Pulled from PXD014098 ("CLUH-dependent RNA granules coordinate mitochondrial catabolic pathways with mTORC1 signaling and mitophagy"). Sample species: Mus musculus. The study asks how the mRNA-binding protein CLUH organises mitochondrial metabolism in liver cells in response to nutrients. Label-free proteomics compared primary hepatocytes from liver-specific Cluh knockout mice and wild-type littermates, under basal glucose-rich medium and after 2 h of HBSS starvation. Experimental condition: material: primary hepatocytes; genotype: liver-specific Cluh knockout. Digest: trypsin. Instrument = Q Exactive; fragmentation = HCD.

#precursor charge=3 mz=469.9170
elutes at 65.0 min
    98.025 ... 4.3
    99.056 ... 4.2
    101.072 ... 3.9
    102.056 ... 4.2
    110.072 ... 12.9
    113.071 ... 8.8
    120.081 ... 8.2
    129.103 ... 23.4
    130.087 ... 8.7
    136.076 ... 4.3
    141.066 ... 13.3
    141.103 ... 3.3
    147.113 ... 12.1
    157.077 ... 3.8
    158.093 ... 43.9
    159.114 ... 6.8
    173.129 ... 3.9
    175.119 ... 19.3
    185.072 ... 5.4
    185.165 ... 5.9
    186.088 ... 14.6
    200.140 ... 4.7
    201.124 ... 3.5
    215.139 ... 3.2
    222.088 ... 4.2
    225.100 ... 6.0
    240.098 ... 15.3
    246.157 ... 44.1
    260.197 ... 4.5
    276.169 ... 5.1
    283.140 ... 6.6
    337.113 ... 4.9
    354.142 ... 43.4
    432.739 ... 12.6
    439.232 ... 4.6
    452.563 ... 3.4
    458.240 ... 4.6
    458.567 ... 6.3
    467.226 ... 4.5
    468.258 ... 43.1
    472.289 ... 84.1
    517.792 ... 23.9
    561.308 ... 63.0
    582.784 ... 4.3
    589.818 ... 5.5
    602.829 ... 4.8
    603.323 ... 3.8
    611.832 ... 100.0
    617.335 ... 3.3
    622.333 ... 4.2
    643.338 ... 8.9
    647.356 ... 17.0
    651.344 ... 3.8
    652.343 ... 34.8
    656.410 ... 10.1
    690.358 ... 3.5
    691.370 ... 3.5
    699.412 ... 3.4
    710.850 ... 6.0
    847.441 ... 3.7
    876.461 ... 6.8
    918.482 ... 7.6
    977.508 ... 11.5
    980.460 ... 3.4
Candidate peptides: {"NATSVAGRYIEAR": 0.99}
Modified residues: none
Molecular formula: C59H98N20O20
Matched intensity: 48%
Backbone bonds with an ion: 9 of 12
Protein's organism: Mus musculus
Neutral mass: 1406.729 Da
Peaks accounted for: 102.056 = imm. E, 136.076 = imm. Y, 158.093 = a2, 175.119 = y1, 186.088 = b2, 246.157 = y2, 432.739 = y7++, 468.258 = y8++, 517.792 = y9++, 561.308 = y10++, 602.829 = y11-H2O++, 603.323 = y11-NH3++, 611.832 = y11++, 647.356 = y12++, 651.344 = y5, 847.441 = y7-NH3, 918.482 = y8-NH3